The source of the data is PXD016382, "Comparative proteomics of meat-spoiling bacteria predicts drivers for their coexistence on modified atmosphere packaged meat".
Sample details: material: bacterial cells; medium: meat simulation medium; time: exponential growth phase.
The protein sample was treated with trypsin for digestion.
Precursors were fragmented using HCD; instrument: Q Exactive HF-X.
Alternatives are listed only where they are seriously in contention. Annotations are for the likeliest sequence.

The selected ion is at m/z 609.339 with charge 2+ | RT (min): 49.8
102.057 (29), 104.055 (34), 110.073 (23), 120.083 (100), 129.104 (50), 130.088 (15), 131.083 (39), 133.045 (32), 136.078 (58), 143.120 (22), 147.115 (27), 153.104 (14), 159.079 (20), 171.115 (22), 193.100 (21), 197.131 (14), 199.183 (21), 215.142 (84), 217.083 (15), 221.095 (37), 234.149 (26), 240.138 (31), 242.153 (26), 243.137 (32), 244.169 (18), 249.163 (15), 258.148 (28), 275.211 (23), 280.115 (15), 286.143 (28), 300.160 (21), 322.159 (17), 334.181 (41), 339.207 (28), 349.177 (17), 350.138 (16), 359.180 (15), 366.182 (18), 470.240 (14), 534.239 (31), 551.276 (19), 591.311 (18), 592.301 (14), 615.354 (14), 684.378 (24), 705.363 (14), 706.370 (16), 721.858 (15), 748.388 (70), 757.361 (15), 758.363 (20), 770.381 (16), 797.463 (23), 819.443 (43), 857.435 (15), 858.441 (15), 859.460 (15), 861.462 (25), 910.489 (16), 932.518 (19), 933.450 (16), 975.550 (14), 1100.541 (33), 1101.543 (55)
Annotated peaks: 322.159 y2 +M[Oxidation]R, 534.239 y4 +PD, 861.462 y7 +ITL, 171.115 b2 +GI, 258.148 b3 +S, 470.240 y4-CH4SO, 684.378 y6-CH4SO, 366.182 y6-NH3²⁺, 797.463 y7-CH4SO, 153.104 b2-H2O, 240.138 b3-H2O, 339.207 b4-H2O, 143.120 a2, 104.055 immonium M
Rank 1: GISVITLPDM[Oxidation]R, probability 90%
Intensity explained: 20%; Backbone bonds with an ion: 5 of 10; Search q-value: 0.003; Precursor neutral mass: 1216.663 Da; Residues whose order the peaks leave open: G1-I2, I5-L7, P8-D9, M10-R11